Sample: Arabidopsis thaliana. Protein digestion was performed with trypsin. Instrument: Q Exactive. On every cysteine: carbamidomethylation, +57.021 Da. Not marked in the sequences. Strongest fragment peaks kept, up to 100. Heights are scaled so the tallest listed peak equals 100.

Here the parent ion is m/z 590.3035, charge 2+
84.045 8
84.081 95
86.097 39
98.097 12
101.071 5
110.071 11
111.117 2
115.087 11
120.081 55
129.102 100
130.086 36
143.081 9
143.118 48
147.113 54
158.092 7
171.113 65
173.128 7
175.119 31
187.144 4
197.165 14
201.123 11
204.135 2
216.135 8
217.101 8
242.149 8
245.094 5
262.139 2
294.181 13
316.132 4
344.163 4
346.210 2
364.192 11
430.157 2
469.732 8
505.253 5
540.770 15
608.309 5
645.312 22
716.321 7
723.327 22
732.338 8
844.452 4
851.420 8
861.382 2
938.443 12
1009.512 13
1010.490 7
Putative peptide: VAASKDENAFK
Chance of being right: 0.99
Modified residues: none
Molecular formula: C51H82N14O18
Precursor mass error: -0.6 ppm
Bonds covered: 8 of 10
Observed mass: 1178.592 Da
Order taken from the database: E7-A9
Labelled peaks:
imm E-H2O: 84.045
imm K-NH3: 84.081
internal-AA-CO: 115.087
imm F: 120.081
y(1)-H2O: 129.102
y(1)-NH3: 130.086
internal-AA: 143.081
a(2): 143.118
y(1): 147.113
b(2): 171.113
internal-SK: 216.135
b(3): 242.149
y(2): 294.181
internal-DENA: 430.157
y(8)^2: 469.732
y(9)^2: 505.253
y(10)^2: 540.770
y(5): 608.309
y(6): 723.327
y(7): 851.420
y(8): 938.443
y(9): 1009.512